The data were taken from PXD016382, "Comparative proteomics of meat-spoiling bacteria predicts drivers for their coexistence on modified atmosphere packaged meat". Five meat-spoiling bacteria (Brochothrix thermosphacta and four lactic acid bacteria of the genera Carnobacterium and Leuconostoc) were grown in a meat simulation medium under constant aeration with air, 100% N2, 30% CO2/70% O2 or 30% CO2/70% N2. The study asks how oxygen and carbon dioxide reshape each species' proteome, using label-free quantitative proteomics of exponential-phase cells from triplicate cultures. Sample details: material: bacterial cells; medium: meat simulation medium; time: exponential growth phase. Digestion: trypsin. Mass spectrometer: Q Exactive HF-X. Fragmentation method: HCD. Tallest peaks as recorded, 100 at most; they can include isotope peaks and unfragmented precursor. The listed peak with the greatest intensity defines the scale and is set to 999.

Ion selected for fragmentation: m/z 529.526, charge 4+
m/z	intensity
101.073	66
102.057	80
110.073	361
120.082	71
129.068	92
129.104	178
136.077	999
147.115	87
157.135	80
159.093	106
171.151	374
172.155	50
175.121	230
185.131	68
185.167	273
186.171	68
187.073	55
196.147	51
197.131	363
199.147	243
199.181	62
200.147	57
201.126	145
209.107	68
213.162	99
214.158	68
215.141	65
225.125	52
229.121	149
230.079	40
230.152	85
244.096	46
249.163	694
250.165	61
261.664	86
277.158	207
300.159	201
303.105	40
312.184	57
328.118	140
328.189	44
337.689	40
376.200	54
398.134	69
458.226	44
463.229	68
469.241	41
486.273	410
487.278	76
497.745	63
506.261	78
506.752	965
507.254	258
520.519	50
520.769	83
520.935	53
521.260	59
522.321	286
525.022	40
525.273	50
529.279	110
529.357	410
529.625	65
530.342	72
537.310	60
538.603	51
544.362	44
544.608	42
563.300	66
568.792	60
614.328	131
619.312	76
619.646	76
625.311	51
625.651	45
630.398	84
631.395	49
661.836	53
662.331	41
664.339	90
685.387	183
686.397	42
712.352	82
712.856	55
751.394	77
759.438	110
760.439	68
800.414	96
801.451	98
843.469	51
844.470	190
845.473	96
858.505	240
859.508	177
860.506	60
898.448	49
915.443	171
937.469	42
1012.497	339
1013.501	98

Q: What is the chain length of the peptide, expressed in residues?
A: The peptide is 17 residues long.

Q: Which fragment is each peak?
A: 101.073 (a1) | 102.057 (Imm-E) | 110.073 (Imm-H) | 159.093 (Imm-W) | 175.121 (y1) | 214.158 (a2) | 225.125 (b2-NH3) | 337.689 (b6-H2O++) | 376.200 (y6++) | 469.241 (y7++) | 486.273 (y4) | 487.278 (y4 13C) | 520.935 (y12+++) | 525.022 (parent-H2O++++) | 525.273 (parent-NH3++++) | 537.310 (b5-H2O) | 544.608 (y13+++) | 568.792 (y9++) | 614.328 (y5) | 625.311 (y15+++) | 625.651 (y15+++ 13C) | 661.836 (y10++) | 662.331 (y10++ 13C) | 712.352 (y11++) | 712.856 (y11++ 13C) | 751.394 (y6) | 937.469 (y7)

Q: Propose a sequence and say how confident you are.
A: QIEIAHTWAQWHQPVDR (confidence 0.99)

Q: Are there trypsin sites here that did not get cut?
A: None.

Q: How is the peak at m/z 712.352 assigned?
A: You are looking at y11++ at m/z 712.352, which corresponds to the last 11 residues (TWAQWHQPVDR), charge 2+.